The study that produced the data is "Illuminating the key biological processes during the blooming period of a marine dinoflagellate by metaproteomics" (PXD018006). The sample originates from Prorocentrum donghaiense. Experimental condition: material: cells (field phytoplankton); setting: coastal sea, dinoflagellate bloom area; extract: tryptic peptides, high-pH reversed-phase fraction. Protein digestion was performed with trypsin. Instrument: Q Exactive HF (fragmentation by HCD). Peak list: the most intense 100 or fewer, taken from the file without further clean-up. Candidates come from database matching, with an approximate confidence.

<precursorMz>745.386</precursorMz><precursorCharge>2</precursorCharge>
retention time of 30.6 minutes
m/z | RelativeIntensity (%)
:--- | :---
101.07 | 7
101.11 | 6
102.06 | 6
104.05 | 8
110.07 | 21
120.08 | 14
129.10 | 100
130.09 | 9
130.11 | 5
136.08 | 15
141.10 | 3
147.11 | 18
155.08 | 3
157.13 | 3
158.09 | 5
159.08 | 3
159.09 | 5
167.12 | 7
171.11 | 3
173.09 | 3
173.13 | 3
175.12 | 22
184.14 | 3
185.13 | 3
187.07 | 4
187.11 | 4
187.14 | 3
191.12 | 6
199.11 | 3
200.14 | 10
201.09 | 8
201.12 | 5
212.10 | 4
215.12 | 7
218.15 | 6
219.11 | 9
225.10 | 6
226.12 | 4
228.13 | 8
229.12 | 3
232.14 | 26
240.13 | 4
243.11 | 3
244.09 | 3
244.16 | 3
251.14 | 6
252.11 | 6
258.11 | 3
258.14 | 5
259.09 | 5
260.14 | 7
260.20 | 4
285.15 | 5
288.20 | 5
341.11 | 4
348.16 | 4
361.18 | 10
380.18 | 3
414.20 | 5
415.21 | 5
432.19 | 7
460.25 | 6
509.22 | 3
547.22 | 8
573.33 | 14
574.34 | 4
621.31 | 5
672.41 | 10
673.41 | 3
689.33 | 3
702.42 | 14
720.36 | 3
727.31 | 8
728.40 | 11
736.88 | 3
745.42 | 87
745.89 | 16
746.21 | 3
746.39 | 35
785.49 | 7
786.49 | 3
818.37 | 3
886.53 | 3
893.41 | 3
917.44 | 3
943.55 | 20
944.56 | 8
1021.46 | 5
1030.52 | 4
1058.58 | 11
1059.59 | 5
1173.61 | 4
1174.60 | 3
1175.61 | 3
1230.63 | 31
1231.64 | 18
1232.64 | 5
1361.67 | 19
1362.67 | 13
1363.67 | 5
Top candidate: KMGDDGTLVLVEGR (confidence 99%)
Modifications: none | Chemical formula: C62H108N18O22S | Observed mass: 1488.757 Da
What each peak is: a1 101.11 | imm(E) 102.06 | imm(M) 104.05 | y1-NH3 158.09 | y1 175.12 | y2 232.14 | b2-NH3 243.11 | b2 260.14 | y3 361.18 | b4 432.19 | y4 460.25 | b5 547.22 | y5 573.33 | y5 M+1 574.34 | b12-NH3++ 621.31 | parent-NH3++ 736.88 | y7 785.49 | b8 818.37 | y8 886.53 | b9 917.44 | y9 943.55 | y9 M+1 944.56 | b10 1030.52 | y10 1058.58 | y10 M+1 1059.59 | y11 1173.61 | y11 M+1 1174.60 | y11 M+2 1175.61 | y12 1230.63 | y12 M+1 1231.64 | y12 M+2 1232.64 | y13 1361.67 | y13 M+1 1362.67 | y13 M+2 1363.67